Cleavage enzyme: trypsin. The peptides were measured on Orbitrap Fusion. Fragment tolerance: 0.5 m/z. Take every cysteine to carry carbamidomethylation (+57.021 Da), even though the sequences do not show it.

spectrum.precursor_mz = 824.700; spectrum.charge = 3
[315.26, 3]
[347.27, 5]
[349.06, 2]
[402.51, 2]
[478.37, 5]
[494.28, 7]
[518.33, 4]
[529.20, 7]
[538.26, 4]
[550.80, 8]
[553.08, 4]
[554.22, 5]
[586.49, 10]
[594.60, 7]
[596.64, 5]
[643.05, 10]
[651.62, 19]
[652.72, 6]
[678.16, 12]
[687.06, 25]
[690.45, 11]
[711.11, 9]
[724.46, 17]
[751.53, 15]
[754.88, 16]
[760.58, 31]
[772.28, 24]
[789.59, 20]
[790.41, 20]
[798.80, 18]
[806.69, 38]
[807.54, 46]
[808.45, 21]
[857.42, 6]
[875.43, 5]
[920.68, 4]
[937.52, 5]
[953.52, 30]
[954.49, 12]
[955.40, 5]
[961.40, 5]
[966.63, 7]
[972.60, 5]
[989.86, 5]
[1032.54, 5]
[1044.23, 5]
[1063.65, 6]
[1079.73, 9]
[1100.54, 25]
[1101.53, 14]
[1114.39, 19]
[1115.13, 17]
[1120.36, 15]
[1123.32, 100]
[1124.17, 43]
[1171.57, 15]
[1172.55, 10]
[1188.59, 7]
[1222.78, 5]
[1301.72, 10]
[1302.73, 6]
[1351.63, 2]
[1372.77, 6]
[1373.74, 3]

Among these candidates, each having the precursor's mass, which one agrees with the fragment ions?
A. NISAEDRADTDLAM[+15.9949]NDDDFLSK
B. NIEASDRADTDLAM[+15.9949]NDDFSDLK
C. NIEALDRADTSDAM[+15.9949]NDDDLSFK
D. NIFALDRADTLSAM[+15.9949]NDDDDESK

Candidate A.

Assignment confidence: almost certain, 99%
Fragment matches: 347.27 = y3, 494.28 = y4, 724.46 = y6, 953.52 = y8, 1100.54 = y9, 550.80 = y9++, 1171.57 = y10, 643.05 = y11++, 1044.23 = y18++, 1079.73 = y19++, 1123.32 = y20++, 315.26 = b3, 857.42 = b8, 972.60 = b9, 1188.59 = b11, 1301.72 = b12, 651.62 = b12++, 1372.77 = b13, 687.06 = b13++, 760.58 = b14++, 1063.65 = b19++, 1120.36 = b20++, 678.16 = b13-H2O++, 586.49 = y10++ or b11-NH3++, 1101.53 = y9 isotope, 1172.55 = y10 isotope, 1302.73 = b12 isotope, 1373.74 = b13 isotope